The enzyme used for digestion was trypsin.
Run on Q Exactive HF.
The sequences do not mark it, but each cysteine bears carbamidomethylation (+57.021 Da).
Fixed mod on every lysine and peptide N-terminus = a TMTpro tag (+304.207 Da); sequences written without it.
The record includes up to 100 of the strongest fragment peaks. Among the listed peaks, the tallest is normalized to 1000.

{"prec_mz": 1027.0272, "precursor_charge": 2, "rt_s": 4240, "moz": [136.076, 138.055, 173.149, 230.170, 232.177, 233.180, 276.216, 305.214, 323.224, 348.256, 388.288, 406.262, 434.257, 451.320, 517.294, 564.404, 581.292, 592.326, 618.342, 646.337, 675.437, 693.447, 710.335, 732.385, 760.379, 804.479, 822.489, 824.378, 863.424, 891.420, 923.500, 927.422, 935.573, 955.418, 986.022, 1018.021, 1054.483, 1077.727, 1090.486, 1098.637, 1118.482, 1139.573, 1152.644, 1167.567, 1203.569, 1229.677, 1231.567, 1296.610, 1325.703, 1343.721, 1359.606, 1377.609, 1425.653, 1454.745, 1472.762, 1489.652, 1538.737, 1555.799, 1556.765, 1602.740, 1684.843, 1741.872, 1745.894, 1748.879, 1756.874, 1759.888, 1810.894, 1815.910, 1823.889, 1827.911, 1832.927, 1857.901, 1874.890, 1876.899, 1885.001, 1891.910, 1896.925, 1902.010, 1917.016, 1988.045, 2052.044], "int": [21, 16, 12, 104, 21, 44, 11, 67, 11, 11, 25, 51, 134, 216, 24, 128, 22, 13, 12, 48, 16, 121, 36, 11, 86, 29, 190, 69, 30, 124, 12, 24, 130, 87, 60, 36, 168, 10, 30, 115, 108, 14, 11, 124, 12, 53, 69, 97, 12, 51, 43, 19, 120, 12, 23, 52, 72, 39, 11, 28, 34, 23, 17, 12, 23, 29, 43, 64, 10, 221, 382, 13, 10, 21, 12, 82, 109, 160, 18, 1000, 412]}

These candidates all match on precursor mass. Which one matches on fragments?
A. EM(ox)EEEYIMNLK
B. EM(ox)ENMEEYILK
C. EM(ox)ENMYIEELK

Selected: C, EM(ox)ENMYIEELK.

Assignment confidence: almost certain
Assigned peaks: 451.320 y1 +K | 564.404 y2 +L | 693.447 y3 +E | 822.489 y4 +E | 935.573 y5 +I | 1098.637 y6 +Y | 1229.677 y7 +M | 1343.721 y8 +N | 1472.762 y9 +E | 434.257 b1 +E | 581.292 b2 +M(ox) | 710.335 b3 +E | 824.378 b4 +N | 955.418 b5 +M | 1118.482 b6 +Y | 1231.567 b7 +I | 1489.652 b9 +EE | 1602.740 b10 +L | 675.437 y3-H2O | 804.479 y4-H2O | 1325.703 y8-H2O | 1454.745 y9-H2O | 1555.799 y10-CH4SO | 517.294 b2-CH4SO | 646.337 b3-CH4SO | 760.379 b4-CH4SO | 891.420 b5-CH4SO | 1054.483 b6-CH4SO | 1167.567 b7-CH4SO | 1296.610 b8-CH4SO | 1425.653 b9-CH4SO | 1538.737 b10-CH4SO | 406.262 a1 | 927.422 a5 | 1090.486 a6 | 1203.569 a7 | 1018.021 prec-H2O++ | 136.076 Imm-Y | 305.214 tag ion